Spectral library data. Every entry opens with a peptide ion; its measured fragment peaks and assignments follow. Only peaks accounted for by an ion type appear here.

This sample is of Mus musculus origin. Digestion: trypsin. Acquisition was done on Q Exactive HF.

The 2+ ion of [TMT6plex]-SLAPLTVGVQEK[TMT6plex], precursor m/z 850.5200
169.097 [2] [int(AP)]
173.129 [2] [int(TV-CO)]
183.149 [8] [int(PL-CO)]
201.124 [2] [int(TV)]
211.145 [8] [int(PL)]
230.171 [100] [tag ion]
258.145 [2] [int(TVG)]
282.181 [2] [int(LAP)]
285.157 [2] [int(GVQ)]
289.208 [17] [a1]
294.182 [10] [int(PLT-H2O)]
312.192 [10] [int(PLT)]
317.203 [69] [b1]
376.276 [42] [y1]
402.292 [36] [a2]
411.261 [2] [int(PLTV)]
412.277 [9] [b2-H2O]
430.287 [86] [b2]
468.283 [3] [int(PLTVG)]
473.329 [22] [a3]
483.314 [3] [b3-H2O]
486.288 [2] [y7-H2O++]
487.309 [4] [y2-H2O]
501.324 [93] [b3]
505.319 [22] [y2]
567.352 [2] [int(PLTVGV)]
598.378 [7] [b4]
615.367 [3] [y3-H2O]
616.351 [8] [y3-NH3]
633.379 [28] [y3]
683.467 [7] [a5]
711.462 [16] [b5]
732.448 [9] [y4]
772.442 [2] [y5-NH3]
784.517 [3] [a6]
789.468 [42] [y5]
794.499 [5] [b6-H2O]
812.510 [18] [b6]
841.517 [2] [precursor-H2O++]
883.581 [2] [a7]
888.537 [18] [y6]
893.569 [5] [b7-H2O]
911.581 [5] [b7]
968.600 [12] [b8]
971.569 [2] [y7-H2O]
989.585 [18] [y7]
1067.669 [5] [b9]
1102.672 [4] [y8]
1181.707 [2] [y9-H2O]
1182.710 [3] [y9-H2O isotope]
1195.729 [2] [b10]
1199.722 [32] [y9]
1270.759 [7] [y10]
1324.766 [2] [b11]
1383.837 [2] [y11]
Confidence: 0.90

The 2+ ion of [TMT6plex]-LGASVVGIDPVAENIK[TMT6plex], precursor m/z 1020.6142
143.118 [2] [int(GI-CO)]
169.134 [6] [int(PV-CO)]
171.113 [2] [int(GI)]
185.092 [2] [int(DP-CO)]
187.108 [1] [int(SV)]
197.129 [5] [int(PV)]
201.088 [2] [int(AE)]
213.087 [2] [int(DP)]
216.098 [2] [int(GAS)]
229.119 [1] [int(ID)]
230.171 [100] [tag ion]
244.093 [2] [int(EN)]
268.166 [4] [int(PVA)]
286.140 [2] [int(GID)]
312.156 [3] [int(DPV)]
315.130 [3] [int(AEN)]
315.167 [2] [int(GASV)]
315.260 [17] [a1]
343.255 [25] [b1]
376.276 [43] [y1]
383.193 [3] [int(GIDP)]
385.209 [3] [int(VGID)]
397.208 [4] [int(PVAE)]
400.277 [22] [b2]
443.319 [13] [a3]
471.314 [26] [b3]
489.361 [15] [y2]
511.253 [5] [int(PVAEN)]
530.351 [12] [a4]
540.335 [8] [b4-H2O]
558.346 [58] [b4]
586.375 [3] [y3-NH3]
603.404 [20] [y3]
624.335 [3] [int(PVAENI)]
629.420 [24] [a5]
639.404 [10] [b5-H2O]
657.415 [42] [b5]
714.437 [2] [y4-H2O]
715.426 [2] [y4-NH3]
728.490 [4] [a6]
732.446 [11] [y4]
756.484 [23] [b6]
803.485 [15] [y5]
813.505 [29] [b7]
898.597 [4] [a8]
902.550 [2] [y6]
926.589 [8] [b8]
981.597 [2] [y7-H2O]
982.585 [4] [y7-NH3]
999.606 [36] [y7]
1023.606 [2] [b9-H2O]
1041.617 [29] [b9]
1097.609 [1] [y8-NH3]
1114.632 [5] [y8]
1138.667 [1] [b10]
1237.736 [2] [b11]
1238.737 [2] [b11 isotope]
1284.739 [3] [y10]
1285.739 [4] [y10 isotope]
1383.810 [2] [y11]
Confidence: 0.99

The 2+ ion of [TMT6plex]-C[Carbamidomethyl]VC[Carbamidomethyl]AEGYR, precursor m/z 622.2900
102.056 [4] [imm(E)]
112.088 [7] [imm(R-NH3)]
133.043 [5] [imm(C(cam))]
136.076 [28] [imm(Y)]
158.093 [17] [y1-NH3]
175.119 [32] [y1]
230.171 [100] [tag ion]
321.155 [5] [y2-NH3]
331.144 [3] [int(VC[Carbamidomethyl]A)]
361.117 [4] [int(C[Carbamidomethyl]AE)]
362.206 [10] [a1]
378.178 [4] [y3-NH3]
390.202 [20] [b1]
395.204 [15] [y3]
461.276 [5] [a2]
489.270 [11] [b2]
595.284 [3] [y5]
649.301 [16] [b3]
692.341 [4] [a4]
720.337 [11] [b4]
755.316 [4] [y6]
821.386 [4] [a5]
849.382 [10] [b5]
854.387 [6] [y7]
906.402 [8] [b6]
Confidence: 0.90

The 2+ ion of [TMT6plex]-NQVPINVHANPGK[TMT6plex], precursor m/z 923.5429
101.072 [2] [imm(Q)]
110.072 [17] [imm(H)]
155.082 [3] [int(PG)]
183.150 [4] [int(PI-CO)]
186.124 [2] [int(NV-CO)]
209.104 [3] [int(HA)]
211.144 [3] [int(PI)]
214.118 [3] [int(NV)]
230.170 [98] [tag ion]
316.218 [6] [a1]
323.147 [6] [int(HAN)]
325.187 [16] [int(QVP)]
344.213 [35] [b1]
351.177 [2] [int(NVH)]
376.276 [29] [y1]
422.214 [3] [int(NVHA)]
424.256 [8] [int(VPIN)]
433.298 [20] [y2]
444.277 [32] [a2]
472.272 [100] [b2]
512.341 [4] [y3-H2O]
530.351 [70] [y3]
543.346 [30] [a3]
554.316 [5] [b3-NH3]
561.317 [8] [int(PINVH)]
571.341 [59] [b3]
593.328 [3] [b9-NH3++]
627.370 [5] [y4-NH3]
632.352 [7] [int(PINVHA)]
644.395 [23] [y4]
668.396 [4] [b4]
715.432 [17] [y5]
753.482 [3] [a5]
781.480 [6] [b5]
852.493 [13] [y6]
895.522 [15] [b6]
951.560 [3] [y7]
994.591 [8] [b7]
1065.602 [3] [y8]
1131.649 [3] [b8]
1275.744 [7] [y10]
1316.726 [3] [b10]
Confidence: 0.99